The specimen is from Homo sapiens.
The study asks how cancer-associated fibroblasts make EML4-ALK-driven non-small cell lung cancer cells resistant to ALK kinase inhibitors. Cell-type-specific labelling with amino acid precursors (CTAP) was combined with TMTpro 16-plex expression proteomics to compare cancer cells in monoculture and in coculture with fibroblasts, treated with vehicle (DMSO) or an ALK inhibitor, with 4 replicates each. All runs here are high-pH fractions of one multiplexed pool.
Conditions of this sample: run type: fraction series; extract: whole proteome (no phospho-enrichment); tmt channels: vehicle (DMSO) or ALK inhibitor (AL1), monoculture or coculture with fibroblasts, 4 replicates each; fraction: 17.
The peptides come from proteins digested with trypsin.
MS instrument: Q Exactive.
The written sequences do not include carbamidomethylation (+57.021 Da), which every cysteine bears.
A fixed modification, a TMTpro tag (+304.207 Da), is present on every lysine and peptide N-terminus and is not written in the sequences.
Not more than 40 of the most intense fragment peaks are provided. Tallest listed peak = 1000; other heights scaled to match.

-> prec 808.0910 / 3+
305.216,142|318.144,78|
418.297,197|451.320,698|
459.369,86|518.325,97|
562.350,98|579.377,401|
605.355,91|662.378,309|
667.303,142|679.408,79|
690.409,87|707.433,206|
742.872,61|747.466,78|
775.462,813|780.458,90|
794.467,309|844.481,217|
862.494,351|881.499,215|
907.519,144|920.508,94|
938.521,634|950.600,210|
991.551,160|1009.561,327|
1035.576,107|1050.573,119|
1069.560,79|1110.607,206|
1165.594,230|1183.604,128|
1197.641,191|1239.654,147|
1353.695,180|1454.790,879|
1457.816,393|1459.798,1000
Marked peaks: 451.320 y1 +K | 579.377 y2 +Q | 707.433 y3 +Q | 794.467 y4 +S | 881.499 y5 +S | 938.521 y6 +G | 1069.560 y7 +M | 1183.604 y8 +N | 518.325 b2 +NV | 605.355 b3 +S | 662.378 b4 +G | 775.462 b5 +I | 862.494 b6 +S | 1009.561 b7 +F | 1110.607 b8 +T | 1239.654 b9 +E | 1353.695 b10 +N | 562.350 y2-NH3 | 690.409 y3-NH3 | 920.508 y6-H2O | 1165.594 y8-H2O | 844.481 b6-H2O | 991.551 b7-H2O | 747.466 a5 | 305.216 whole tag
Best candidate: NVSGISFTENMGSSQQK, probability 99%
Elemental formula: C90[13C]14H170N24[15N]4O35S | Mass error: +2.3 ppm | Bond coverage: 15 of 16 | Source protein: E3 SUMO-protein ligase RanBP2 (RANBP2, P49792) | Precursor neutral mass: 2421.251 Da | Residues the ladder does not order: N1-V2